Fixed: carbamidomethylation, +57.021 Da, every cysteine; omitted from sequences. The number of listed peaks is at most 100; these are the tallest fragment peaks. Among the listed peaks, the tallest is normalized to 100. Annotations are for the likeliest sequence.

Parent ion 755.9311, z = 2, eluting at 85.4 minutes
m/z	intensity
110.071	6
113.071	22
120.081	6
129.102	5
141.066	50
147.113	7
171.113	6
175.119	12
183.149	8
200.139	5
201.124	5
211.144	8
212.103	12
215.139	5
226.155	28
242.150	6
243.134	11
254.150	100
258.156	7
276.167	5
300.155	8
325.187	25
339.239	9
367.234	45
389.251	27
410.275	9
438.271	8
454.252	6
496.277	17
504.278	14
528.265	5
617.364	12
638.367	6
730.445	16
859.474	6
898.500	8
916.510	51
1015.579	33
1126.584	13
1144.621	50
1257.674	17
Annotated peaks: 175.119 (y1 +R), 276.167 (y2 +T), 389.251 (y3 +L), 504.278 (y4 +D), 617.364 (y5 +L), 730.445 (y6 +L), 916.510 (y8 +GE), 1015.579 (y9 +V), 1144.621 (y10 +E), 141.066 (b1 +[+43.0058]-P), 254.150 (b2 +L), 367.234 (b3 +I), 496.277 (b4 +E), 258.156 (y2-H2O), 898.500 (y8-H2O), 113.071 (a1), 226.155 (a2), 339.239 (a3), 215.139 (internal-LT), 243.134 (internal-IE), 300.155 (internal-GEL)
Best candidate: [+43.0058]-PLIEVGELLDLTR
Est. probability: 0.99
Modified residues: carbamylation on the N-terminus
Monoisotopic mass: 1509.8403 Da
Error: +4.9 ppm
Intensity explained: 76%
Precursor neutral mass: 1509.848 Da
Order taken from the database: G6-E7

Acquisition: Taxon: Homo sapiens. Experimental condition: clinical group: histologically normal; time: fetal; material: placenta; extract: basic reversed-phase peptide fractionation; method: basic reversed-phase fractionation, LTQ Orbitrap Elite; fraction: 13. Digest: trypsin. Fragmentation by HCD.